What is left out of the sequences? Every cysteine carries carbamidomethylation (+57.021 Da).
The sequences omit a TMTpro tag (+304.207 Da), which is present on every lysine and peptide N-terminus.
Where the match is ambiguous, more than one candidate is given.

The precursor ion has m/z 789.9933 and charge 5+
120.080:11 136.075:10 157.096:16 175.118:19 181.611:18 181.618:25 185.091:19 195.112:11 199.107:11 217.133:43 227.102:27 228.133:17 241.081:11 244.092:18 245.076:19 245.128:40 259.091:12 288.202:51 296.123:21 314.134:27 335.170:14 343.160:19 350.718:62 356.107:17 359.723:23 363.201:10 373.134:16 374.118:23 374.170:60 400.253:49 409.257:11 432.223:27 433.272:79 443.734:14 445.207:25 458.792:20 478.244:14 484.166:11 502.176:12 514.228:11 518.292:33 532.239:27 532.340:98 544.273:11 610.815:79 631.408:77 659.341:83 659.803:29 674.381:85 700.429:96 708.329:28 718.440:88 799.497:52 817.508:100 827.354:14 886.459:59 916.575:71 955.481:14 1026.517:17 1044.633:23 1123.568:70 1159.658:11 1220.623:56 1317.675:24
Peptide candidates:
1) QVVSVVQDEEVGLPFEASPESPPPAS(ph)PDGVTEIR | 99%
Elemental formula: C164[13C]7H271N40[15N]2O62P; Precursor error: +1.1 ppm; Share of listed intensity explained: 86%; Bonds covered: 15 of 33; Protein match: Protein Niban 2 (NIBAN2, Q96TA1); Neutral mass: 3944.930 Da
Peak labels: 120.080 (imm F), 157.096 (internal VG), 175.118 (y(1)), 185.091 (internal SP), 195.112 (internal PP), 199.107 (internal PE-CO), 217.133 (internal PF-CO), 227.102 (internal PE), 228.133 (internal VQ), 241.081 (internal EE-H2O), 244.092 (internal QD), 245.076 (internal DE), 245.128 (internal PF), 259.091 (internal EE), 288.202 (y(2)), 296.123 (internal SPE-H2O), 314.134 (internal SPE), 343.160 (internal VQD), 356.107 (internal DEE-H2O), 363.201 (internal PPPA), 373.134 (internal QDE), 374.118 (internal DEE), 374.170 (internal PFE), 433.272 (b(1)), 443.734 (y(8)++), 445.207 (internal PFEA), 478.244 (y(9)-H3PO4++), 502.176 (internal QDEE), 518.292 (y(4)), 532.239 (internal PFEAS), 532.340 (b(2)), 610.815 (y(12)-H3PO4++), 631.408 (b(3)), 659.341 (y(13)-H3PO4++), 659.803 (y(12)++), 674.381 (y(6)), 700.429 (b(4)-H2O), 708.329 (y(13)++), 718.440 (b(4)), 799.497 (b(5)-H2O), 817.508 (b(5)), 886.459 (y(8)), 916.575 (b(6)), 955.481 (y(9)-H3PO4), 1026.517 (y(10)-H3PO4), 1044.633 (b(7)), 1123.568 (y(11)-H3PO4), 1159.658 (b(8)), 1220.623 (y(12)-H3PO4), 1317.675 (y(13)-H3PO4)

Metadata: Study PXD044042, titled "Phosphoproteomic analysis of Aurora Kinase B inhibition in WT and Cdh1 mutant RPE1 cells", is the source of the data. The material is from Homo sapiens. Experimental condition: strain: RPE1; material: cells; tmt mix: wild type and Cdh1 mutant, barasertib and untreated. Peptides were generated by digestion with trypsin. Which instrument and fragmentation? Orbitrap Eclipse and HCD.